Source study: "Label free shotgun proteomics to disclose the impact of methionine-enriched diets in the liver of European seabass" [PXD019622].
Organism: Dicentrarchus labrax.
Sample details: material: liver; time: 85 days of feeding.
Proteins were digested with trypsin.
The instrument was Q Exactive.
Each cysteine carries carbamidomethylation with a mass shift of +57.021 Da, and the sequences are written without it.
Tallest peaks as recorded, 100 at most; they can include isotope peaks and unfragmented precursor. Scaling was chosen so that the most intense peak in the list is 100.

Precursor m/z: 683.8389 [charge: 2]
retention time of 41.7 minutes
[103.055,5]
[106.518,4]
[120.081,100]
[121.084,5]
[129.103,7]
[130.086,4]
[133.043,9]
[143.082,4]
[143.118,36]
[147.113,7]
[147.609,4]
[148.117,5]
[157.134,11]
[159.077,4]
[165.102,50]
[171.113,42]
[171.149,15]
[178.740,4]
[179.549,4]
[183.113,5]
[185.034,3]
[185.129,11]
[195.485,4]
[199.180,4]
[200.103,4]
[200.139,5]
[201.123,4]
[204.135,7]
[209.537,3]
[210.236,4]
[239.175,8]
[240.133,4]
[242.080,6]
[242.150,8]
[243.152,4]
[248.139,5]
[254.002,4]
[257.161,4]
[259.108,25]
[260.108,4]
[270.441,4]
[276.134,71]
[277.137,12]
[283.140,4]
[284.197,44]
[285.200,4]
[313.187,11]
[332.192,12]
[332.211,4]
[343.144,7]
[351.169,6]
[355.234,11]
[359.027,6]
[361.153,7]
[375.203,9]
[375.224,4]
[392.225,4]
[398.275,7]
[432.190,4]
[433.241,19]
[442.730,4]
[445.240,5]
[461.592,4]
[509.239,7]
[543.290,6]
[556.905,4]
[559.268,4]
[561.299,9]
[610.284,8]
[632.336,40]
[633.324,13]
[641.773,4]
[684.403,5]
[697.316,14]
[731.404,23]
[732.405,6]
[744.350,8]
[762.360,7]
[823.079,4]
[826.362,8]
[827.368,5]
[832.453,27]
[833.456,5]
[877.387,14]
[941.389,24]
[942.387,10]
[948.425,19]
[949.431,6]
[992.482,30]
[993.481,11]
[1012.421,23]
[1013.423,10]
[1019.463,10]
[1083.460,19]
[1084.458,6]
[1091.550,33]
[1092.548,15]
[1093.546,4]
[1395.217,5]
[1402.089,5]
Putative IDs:
#1 FQVCTVAQTGQK | fairly confident
Mods: only the fixed ones
Precursor mass error: -5.7 ppm
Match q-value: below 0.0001
Measured neutral mass: 1365.663 Da
Residues whose order the peaks leave open: F1-Q2, G10-Q11
Assignments: 120.08 (immonium F), 121.08 (immonium F M+1), 129.10 (y1-H2O), 130.09 (y1-NH3), 133.04 (immonium C(cam)), 147.11 (y1), 248.14 (a2), 257.16 (y2-H2O), 259.11 (b2-NH3), 260.11 (b2-NH3 M+1), 276.13 (b2), 277.14 (b2 M+1), 332.19 (y3), 343.14 (internal VCT-H2O), 361.15 (internal VCT), 375.20 (b3), 432.19 (internal CTVA), 433.24 (y4), 543.29 (y5-H2O), 561.30 (y5), 632.34 (y6), 731.40 (y7), 732.41 (y7 M+1), 832.45 (y8), 833.46 (y8 M+1), 992.48 (y9), 993.48 (y9 M+1), 1091.55 (y10), 1092.55 (y10 M+1), 1093.55 (y10 M+2)